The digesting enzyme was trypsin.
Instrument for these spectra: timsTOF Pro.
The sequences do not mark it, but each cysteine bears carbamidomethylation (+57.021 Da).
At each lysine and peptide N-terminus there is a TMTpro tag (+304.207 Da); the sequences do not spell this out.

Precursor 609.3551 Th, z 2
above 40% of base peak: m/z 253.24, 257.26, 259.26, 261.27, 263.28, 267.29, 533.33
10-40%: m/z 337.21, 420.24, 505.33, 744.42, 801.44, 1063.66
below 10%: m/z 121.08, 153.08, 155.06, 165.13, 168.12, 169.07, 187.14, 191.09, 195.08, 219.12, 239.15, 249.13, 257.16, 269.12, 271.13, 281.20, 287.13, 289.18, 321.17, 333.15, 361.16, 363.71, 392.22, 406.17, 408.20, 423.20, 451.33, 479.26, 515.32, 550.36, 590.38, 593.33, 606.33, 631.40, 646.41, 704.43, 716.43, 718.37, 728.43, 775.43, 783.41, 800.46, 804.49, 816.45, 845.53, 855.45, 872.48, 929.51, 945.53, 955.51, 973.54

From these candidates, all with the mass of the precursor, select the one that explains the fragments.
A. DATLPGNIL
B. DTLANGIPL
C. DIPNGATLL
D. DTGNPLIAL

DIPNGATLL, listed as C.

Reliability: 98%
Ion assignments: b_1 = 420.24, b_2 = 533.33, b_4 = 744.42, b_5 = 801.44, b_6 = 872.48, b_7 = 973.54, b_2-H2O = 515.32, b_6-NH3 = 855.45, b_7-H2O = 955.51, a_2 = 505.33, a_4 = 716.43, a_7 = 945.53